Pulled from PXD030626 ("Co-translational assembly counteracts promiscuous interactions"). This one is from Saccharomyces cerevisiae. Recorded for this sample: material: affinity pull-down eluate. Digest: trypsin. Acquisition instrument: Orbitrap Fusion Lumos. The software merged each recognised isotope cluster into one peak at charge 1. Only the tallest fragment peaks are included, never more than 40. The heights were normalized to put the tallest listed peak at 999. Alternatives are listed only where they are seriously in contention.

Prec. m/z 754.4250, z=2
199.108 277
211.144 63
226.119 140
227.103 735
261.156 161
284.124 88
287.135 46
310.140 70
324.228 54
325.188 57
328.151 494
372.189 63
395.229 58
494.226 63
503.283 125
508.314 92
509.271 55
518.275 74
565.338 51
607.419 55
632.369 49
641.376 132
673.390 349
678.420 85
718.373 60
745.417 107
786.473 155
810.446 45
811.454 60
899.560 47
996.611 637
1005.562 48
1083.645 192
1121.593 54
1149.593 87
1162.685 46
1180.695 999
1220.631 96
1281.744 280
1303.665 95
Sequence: PETPSPLIGILENK
Posterior probability: 0.99
Elemental formula: C68H114N16O22 | Calculated monoisotopic mass: 1506.8294 Da | Mass error: +4.0 ppm | Explained intensity: 84% | Protein: ATP-dependent 6-phosphofructokinase subunit alpha (PFK1, P16861) | Cleavage: one end was not made by the enzyme | Order not fixed by the main ion series: P1-E2, G9-I10, L11-E12, N13-K14
Ions assigned: 199.108 is a2, 211.144 is internal PL, 227.103 is b2, 261.156 is y2, 310.140 is b3-H2O, 324.228 is internal PLI, 328.151 is b3, 372.189 is y3-H2O, 395.229 is internal PSPL, 494.226 is b5-H2O, 503.283 is y4, 508.314 is internal PSPLI, 565.338 is internal PSPLIG, 607.419 is internal PLIGIL, 632.369 is y12-H2O++, 641.376 is y12++, 673.390 is y6, 745.417 is prec-H2O++, 786.473 is y7, 899.560 is y8, 996.611 is y9, 1005.562 is b10, 1083.645 is y10, 1162.685 is y11-H2O, 1180.695 is y11, 1281.744 is y12